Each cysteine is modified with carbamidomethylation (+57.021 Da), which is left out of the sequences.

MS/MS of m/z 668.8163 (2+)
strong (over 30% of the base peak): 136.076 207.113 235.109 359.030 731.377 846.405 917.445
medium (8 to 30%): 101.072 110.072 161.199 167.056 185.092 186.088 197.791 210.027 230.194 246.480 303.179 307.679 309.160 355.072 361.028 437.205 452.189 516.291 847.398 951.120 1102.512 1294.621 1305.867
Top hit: AYGQADSQGGVGAR [fairly high, 90%]
PTMs: none
Molecular formula: C54H85N19O21
Theoretical neutral mass: 1335.6167 Da
Precursor error: +1.0 ppm
Cleavages seen: 6 of 13
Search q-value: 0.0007
Neutral mass: 1335.618 Da
Specificity: one end was not made by the enzyme
Fragment assignments: imm. Q 101.07, imm. Y 136.08, GQ internal 186.09, a2 207.11, b2 235.11, y3 303.18, y6 516.29, y8 731.38, y9 846.41, y10 917.45, y12 1102.51

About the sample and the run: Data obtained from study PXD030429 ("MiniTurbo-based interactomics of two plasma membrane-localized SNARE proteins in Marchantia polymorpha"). Biological source: Marchantia polymorpha. Digestion protease: trypsin. Tandem mass spectra were obtained on Q Exactive by means of HCD fragmentation.